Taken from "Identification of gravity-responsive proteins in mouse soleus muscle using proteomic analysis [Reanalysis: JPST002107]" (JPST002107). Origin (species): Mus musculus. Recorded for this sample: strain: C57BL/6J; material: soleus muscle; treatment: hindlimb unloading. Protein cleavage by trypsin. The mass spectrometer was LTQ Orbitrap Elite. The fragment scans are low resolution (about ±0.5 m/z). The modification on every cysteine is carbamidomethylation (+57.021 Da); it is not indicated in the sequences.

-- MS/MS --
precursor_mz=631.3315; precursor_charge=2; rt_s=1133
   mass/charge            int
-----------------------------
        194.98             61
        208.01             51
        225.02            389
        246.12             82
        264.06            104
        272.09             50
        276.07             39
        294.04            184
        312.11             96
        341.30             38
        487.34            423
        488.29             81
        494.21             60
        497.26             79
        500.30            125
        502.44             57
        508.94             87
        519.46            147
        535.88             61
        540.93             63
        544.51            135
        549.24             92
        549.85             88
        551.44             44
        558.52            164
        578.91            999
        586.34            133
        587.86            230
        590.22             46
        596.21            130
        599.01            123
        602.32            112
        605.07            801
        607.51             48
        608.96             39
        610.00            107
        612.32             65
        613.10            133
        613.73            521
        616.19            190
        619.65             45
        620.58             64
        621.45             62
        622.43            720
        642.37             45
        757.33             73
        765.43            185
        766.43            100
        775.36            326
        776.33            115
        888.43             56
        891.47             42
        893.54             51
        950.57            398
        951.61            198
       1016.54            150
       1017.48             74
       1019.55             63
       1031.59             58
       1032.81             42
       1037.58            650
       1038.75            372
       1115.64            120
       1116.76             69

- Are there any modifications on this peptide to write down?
  Modifications to report: none.

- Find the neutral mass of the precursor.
  1260.648 Da = 2 × (m/z − 1.00728).

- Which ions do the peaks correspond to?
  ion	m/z
y(2)+	246.12
y(4)+	487.34
y(5)+	602.32
y(6)+	765.43
y(7)+	893.54
y(8)+	950.57
y(9)+	1037.58
y(9)++	519.46
y(10)++	587.86
b(2)+	225.02
b(3)+	312.11
b(5)+	497.26
b(7)+	775.36
b(8)+	888.43
b(9)+	1016.54
b(9)++	508.94
b(10)+	1115.64
b(10)++	558.52
y(9)-H2O+	1019.55
b(3)-H2O+	294.04
b(6)-H2O+	642.37
b(7)-H2O+	757.33
a(4)+	341.30
parent-H2O++	622.43
y(4)+ 13C	488.29
y(6)+ 13C	766.43
b(7)+ 13C	776.33
y(8)+ 13C	951.61
b(9)+ 13C	1017.48
y(9)+ 13C	1038.75
b(10)+ 13C	1116.76

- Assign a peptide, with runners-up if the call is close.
  SHSGKYDLQVK - secure